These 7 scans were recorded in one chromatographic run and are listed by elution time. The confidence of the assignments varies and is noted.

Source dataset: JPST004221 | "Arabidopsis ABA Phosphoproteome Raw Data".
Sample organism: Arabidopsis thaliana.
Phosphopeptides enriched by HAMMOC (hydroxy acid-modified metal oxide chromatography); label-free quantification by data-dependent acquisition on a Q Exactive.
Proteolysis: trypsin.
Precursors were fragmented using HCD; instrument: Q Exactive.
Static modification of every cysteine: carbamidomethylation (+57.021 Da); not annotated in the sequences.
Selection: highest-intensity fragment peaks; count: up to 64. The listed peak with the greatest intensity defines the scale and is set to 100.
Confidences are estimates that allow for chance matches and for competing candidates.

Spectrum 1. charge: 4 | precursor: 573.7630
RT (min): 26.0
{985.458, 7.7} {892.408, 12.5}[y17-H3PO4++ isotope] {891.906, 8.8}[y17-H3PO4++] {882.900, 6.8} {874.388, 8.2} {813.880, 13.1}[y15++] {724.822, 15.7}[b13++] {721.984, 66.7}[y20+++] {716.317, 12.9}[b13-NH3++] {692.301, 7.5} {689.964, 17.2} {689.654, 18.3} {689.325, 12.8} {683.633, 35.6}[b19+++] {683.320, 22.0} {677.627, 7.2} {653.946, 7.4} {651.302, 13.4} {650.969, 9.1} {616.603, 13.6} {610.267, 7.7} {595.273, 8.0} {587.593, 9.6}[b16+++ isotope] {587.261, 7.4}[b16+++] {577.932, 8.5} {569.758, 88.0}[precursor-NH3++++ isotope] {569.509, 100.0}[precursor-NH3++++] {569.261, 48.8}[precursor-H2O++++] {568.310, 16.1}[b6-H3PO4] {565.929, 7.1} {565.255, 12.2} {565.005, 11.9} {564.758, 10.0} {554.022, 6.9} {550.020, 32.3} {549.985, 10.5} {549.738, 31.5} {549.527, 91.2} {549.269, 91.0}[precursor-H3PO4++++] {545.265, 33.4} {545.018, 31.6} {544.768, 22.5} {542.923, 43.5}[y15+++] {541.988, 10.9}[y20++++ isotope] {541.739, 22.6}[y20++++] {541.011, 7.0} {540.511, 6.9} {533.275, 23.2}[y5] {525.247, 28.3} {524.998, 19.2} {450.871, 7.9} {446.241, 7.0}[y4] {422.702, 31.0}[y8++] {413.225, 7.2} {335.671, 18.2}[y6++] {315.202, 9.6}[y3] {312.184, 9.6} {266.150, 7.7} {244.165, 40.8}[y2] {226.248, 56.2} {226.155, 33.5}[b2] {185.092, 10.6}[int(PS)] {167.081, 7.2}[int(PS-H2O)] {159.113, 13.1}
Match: KPSVSS[+79.9663]PTREPSDSSHSMAPK (moderate); else KPSVS[+79.9663]SPTREPSDSSHSMAPK (very weak); else KPS[+79.9663]VSSPTREPSDSSHSMAPK (very weak)
The site of the modification is ambiguous.
Measured neutral mass: 2291.023 Da

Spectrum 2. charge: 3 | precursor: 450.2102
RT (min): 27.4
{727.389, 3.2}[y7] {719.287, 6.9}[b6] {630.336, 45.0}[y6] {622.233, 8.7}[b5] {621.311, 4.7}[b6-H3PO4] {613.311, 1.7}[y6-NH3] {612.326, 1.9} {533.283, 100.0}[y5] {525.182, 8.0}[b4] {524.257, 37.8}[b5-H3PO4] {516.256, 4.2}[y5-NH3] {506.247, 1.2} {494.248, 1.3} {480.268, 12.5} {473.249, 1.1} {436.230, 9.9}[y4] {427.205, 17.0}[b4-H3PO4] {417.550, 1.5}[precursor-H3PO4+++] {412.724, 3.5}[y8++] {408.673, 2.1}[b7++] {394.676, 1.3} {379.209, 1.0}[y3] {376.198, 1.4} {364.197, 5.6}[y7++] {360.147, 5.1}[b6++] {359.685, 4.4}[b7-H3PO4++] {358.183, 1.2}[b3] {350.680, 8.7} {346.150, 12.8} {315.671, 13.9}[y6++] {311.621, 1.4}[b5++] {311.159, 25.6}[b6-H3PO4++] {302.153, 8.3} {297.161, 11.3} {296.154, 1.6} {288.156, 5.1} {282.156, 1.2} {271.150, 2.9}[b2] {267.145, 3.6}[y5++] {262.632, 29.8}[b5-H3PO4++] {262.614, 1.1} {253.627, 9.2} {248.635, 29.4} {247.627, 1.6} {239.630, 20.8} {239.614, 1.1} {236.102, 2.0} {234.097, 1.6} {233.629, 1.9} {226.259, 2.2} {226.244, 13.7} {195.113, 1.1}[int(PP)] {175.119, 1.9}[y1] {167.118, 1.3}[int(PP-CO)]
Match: NRSS[+79.9663]PPPPGGFR (strong); else NRS[+79.9663]SPPPPGGFR (very weak)
The site of the modification is ambiguous.
Backbone bonds with an ion: 9 of 11; Measured neutral mass: 1347.609 Da

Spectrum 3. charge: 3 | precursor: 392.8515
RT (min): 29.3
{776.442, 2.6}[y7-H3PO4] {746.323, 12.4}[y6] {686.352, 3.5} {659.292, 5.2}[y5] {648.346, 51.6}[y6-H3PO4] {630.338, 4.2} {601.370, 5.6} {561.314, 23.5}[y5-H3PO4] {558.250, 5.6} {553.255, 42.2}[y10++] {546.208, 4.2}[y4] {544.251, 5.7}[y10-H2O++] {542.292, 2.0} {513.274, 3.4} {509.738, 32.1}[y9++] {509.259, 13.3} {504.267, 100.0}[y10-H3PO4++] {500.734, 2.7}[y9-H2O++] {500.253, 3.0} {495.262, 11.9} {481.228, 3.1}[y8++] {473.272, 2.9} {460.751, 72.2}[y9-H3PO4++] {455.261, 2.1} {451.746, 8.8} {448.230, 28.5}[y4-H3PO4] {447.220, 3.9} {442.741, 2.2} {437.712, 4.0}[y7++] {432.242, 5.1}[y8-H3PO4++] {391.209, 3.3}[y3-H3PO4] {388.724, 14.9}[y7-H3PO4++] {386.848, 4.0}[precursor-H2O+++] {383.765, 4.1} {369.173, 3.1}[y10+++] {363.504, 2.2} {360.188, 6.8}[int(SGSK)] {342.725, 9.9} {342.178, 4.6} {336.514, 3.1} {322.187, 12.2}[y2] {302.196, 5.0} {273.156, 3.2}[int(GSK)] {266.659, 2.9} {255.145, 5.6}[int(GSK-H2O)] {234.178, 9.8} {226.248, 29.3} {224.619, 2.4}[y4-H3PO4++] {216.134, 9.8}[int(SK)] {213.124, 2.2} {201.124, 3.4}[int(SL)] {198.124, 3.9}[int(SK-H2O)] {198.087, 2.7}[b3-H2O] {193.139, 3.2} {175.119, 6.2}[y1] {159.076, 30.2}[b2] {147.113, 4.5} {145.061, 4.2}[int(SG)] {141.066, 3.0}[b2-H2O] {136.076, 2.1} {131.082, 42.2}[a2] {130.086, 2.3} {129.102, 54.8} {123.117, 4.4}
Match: ASGSKSLGS[+79.9663]FR (very strong)
Backbone bonds with an ion: 9 of 10; Measured neutral mass: 1175.533 Da

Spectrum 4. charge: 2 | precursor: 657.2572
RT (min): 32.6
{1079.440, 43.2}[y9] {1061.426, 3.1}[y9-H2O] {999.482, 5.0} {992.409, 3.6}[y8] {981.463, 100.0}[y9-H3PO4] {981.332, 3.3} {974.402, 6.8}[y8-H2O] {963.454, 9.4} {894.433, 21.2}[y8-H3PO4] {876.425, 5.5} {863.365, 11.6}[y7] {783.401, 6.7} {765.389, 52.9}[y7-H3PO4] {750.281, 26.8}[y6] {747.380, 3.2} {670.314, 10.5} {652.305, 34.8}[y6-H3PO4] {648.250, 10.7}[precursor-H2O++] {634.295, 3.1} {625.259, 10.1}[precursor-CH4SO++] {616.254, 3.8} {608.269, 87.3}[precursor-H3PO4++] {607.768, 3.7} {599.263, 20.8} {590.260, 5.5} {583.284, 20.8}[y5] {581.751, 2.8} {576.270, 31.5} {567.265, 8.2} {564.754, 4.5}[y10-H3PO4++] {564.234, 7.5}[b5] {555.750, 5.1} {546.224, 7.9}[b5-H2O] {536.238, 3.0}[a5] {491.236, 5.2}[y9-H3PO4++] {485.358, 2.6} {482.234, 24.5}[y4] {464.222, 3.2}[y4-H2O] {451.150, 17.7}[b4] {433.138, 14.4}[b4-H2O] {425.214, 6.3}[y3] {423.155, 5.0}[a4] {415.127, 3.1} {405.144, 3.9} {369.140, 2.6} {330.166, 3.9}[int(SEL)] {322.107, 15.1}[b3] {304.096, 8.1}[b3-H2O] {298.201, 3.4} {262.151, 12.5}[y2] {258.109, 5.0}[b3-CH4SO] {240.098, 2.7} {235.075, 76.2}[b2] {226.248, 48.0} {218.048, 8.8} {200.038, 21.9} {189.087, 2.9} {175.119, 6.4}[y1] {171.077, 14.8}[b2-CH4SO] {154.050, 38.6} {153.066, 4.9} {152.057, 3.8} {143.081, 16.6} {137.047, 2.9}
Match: SM[+15.9949]SELS[+79.9663]TGYSR (very strong)
Backbone bonds with an ion: 9 of 10; From protein: Alkaline/neutral invertase CINV1 (CINV1, Q9LQF2); Organism: Arabidopsis thaliana; Measured neutral mass: 1312.500 Da

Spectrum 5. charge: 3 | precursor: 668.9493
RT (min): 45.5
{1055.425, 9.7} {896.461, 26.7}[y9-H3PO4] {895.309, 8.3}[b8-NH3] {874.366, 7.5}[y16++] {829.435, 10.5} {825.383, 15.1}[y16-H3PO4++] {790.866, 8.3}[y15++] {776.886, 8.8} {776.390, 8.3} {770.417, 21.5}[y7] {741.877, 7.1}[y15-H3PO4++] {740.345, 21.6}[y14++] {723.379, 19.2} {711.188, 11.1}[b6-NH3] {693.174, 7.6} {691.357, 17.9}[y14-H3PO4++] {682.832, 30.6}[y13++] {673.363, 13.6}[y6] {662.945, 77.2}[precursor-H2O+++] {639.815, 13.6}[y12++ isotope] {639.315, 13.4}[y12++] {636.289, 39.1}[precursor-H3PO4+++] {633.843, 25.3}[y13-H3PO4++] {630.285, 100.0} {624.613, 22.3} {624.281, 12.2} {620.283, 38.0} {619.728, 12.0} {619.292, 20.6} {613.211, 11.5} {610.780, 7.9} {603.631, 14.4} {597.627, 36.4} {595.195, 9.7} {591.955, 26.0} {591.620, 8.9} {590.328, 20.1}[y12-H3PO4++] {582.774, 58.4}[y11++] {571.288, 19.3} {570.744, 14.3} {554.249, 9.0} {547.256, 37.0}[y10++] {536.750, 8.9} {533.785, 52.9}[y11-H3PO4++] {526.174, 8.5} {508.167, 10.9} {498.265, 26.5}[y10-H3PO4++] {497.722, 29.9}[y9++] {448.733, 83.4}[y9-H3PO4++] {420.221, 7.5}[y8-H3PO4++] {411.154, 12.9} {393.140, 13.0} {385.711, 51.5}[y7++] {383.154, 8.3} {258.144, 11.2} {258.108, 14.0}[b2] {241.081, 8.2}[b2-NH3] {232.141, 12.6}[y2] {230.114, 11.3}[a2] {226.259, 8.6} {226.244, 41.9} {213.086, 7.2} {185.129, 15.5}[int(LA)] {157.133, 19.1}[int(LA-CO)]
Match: QES[+79.9663]TDSLAVGS[+79.9663]PPKSEGR (very strong)
Backbone bonds with an ion: 11 of 17; From protein: Uncharacterized protein (At1g59710, A0A384L969); Organism: Arabidopsis thaliana; Measured neutral mass: 2003.826 Da

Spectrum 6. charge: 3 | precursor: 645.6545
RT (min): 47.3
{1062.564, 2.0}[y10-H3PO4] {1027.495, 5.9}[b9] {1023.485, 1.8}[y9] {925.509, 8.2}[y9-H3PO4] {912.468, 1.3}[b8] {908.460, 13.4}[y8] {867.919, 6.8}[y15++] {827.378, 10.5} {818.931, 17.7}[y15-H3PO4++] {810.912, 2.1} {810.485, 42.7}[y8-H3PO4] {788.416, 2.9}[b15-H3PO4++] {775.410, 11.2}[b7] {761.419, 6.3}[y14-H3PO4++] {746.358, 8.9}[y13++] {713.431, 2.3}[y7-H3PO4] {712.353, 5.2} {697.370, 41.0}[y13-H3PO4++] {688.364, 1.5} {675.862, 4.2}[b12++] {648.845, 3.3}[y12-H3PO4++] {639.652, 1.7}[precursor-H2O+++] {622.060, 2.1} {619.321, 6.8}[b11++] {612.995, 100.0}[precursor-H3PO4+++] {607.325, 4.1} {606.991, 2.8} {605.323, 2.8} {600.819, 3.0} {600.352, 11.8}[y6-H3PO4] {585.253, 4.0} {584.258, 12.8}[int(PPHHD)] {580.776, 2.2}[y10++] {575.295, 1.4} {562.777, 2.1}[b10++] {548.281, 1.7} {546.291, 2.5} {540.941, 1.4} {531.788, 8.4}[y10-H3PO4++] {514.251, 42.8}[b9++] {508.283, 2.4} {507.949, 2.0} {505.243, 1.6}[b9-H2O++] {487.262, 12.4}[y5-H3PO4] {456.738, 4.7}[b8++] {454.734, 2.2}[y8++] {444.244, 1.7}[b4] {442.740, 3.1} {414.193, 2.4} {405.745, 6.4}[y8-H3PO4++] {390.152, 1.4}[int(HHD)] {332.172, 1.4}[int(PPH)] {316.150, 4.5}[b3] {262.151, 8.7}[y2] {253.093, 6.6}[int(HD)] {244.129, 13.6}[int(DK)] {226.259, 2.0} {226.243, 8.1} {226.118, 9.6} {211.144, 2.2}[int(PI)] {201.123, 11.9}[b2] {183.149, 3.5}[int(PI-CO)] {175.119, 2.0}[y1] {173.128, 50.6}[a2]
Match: SIDKPPHHDPILGVS[+79.9663]SR (very strong)
Backbone bonds with an ion: 11 of 16; Measured neutral mass: 1933.942 Da

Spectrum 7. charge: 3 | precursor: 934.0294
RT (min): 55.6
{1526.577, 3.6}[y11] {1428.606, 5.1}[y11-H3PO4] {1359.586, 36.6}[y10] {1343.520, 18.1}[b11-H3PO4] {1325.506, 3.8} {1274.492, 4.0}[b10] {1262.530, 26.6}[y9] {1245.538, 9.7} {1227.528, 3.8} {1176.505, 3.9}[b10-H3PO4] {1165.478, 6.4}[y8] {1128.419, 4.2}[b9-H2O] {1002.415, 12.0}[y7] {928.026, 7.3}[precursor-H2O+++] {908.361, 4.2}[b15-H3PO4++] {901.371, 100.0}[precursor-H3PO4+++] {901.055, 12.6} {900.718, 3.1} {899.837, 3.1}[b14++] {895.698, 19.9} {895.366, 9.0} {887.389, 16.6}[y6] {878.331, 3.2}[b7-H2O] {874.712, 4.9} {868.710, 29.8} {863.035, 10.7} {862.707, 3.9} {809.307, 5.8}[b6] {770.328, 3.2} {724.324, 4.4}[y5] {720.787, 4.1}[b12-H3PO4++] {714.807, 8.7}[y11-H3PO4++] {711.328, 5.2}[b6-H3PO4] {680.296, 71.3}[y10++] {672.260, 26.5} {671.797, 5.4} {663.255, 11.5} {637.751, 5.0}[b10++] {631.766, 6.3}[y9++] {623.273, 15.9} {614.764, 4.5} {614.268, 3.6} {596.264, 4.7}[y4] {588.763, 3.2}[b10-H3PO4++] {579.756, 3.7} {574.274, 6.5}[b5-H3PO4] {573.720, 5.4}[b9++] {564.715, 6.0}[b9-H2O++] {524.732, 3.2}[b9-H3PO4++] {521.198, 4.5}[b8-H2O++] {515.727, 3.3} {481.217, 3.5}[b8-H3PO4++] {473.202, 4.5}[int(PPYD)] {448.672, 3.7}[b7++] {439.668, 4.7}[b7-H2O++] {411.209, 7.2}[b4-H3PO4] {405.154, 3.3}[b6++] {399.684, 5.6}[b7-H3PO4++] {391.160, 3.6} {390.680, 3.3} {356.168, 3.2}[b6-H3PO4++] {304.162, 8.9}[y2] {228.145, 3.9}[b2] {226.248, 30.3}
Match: RANS[+79.9663]YHSYSQS[+79.9663]PPYDYQYEER (very strong)
Backbone bonds with an ion: 13 of 20; Measured neutral mass: 2799.066 Da